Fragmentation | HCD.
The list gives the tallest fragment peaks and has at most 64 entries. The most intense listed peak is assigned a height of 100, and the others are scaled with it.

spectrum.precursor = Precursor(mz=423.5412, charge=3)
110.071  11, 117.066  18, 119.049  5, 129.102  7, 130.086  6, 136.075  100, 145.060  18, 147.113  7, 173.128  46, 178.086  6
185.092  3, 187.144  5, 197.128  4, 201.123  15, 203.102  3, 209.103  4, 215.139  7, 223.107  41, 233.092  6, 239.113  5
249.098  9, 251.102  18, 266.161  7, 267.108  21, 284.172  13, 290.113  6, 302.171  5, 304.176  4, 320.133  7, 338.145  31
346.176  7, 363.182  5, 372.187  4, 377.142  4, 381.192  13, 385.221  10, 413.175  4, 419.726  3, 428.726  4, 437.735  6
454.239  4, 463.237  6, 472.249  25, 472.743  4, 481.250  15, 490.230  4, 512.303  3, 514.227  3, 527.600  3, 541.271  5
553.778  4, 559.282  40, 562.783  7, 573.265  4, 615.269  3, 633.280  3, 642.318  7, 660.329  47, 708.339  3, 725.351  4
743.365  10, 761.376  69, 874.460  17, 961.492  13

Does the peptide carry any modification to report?
No.

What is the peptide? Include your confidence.
GSYSLTTSSTHK
ID confidence: confident
Alternative assignments: none found

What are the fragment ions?
147.113 = y1 | 284.172 = y2 | 385.221 = y3 | 472.249 = y4 | 559.282 = y5 | 660.329 = y6 | 761.376 = y7 | 381.192 = y7++ | 874.460 = y8 | 437.735 = y8++ | 961.492 = y9 | 481.250 = y9++ | 562.783 = y10++ | 145.060 = b2 | 129.102 = y1-H2O | 130.086 = y1-NH3 | 266.161 = y2-H2O | 454.239 = y4-H2O | 541.271 = y5-H2O | 642.318 = y6-H2O | 743.365 = y7-H2O | 372.187 = y7-H2O++ | 428.726 = y8-H2O++ | 553.778 = y10-H2O++ | 290.113 = b3-H2O | 377.142 = b4-H2O | 490.230 = b5-H2O | 117.066 = a2 | 173.128 = internal-SL-CO | 185.092 = internal-TT-H2O | 187.144 = internal-LT-CO | 197.128 = internal-LT-H2O | 201.123 = internal-SL | 203.102 = internal-TT | 215.139 = internal-LT | 223.107 = internal-SY-CO | 233.092 = internal-SY-H2O | 239.113 = internal-TH | 251.102 = internal-SY | 302.171 = internal-SLT | 413.175 = internal-SSTH | 110.071 = H immonium | 136.075 = Y immonium

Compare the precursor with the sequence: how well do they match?
Error -2.1 ppm vs. calculated m/z 423.5421.

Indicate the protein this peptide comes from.
Ras-related protein Rab-40B (RAB40B, Q12829), residues 239 to 250.

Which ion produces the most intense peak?
mz=136.075; ion=Y immonium; description=the immonium ion of tyrosine